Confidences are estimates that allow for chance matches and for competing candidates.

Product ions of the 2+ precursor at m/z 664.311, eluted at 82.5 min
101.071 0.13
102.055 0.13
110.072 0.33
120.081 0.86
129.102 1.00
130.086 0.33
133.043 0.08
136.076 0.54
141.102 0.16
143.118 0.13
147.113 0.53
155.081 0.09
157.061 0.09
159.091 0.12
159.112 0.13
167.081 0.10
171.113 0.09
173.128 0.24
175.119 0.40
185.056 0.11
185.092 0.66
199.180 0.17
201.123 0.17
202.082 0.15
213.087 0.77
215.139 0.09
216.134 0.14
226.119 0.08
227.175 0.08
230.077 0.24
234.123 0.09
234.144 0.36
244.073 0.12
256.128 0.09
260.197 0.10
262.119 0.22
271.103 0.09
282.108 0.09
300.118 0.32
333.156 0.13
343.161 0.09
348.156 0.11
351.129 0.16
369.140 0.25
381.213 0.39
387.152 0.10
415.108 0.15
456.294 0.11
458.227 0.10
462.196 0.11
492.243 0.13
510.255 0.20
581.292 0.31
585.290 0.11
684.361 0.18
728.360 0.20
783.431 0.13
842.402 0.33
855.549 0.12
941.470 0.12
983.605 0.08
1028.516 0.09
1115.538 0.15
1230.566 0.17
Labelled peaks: 102.055 (imm(E)), 120.081 (imm(F)), 129.102 (y1-H2O), 130.086 (y1-NH3), 147.113 (y1), 185.092 (a2), 213.087 (b2), 216.134 (y2-H2O), 234.123 (internal NF-CO), 234.144 (y2), 262.119 (internal NF), 282.108 (b3-H2O), 300.118 (b3), 333.156 (internal NFA), 348.156 (internal FAE), 369.140 (b4-H2O), 381.213 (y3), 387.152 (b4), 462.196 (internal NFAE), 492.243 (y4-H2O), 510.255 (y4), 581.292 (y5), 728.360 (y6), 842.402 (y7), 941.470 (y8), 1115.538 (y10), 1230.566 (y11)
Peptide: PDSSVNFAEFSK [99%]
Modified residues: none
From protein: High mobility group protein B2 (HMGB2, P26583)
Protein's organism: Homo sapiens
Precursor neutral mass: 1326.607 Da

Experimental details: The analysed material came from Homo sapiens. The sample: material: peripheral blood mononuclear cells; treatment: inflammatory stimulation plus dexamethasone; extract: nuclear proteins; method: Q Exactive LC-MS/MS. Fragmentation technique: HCD.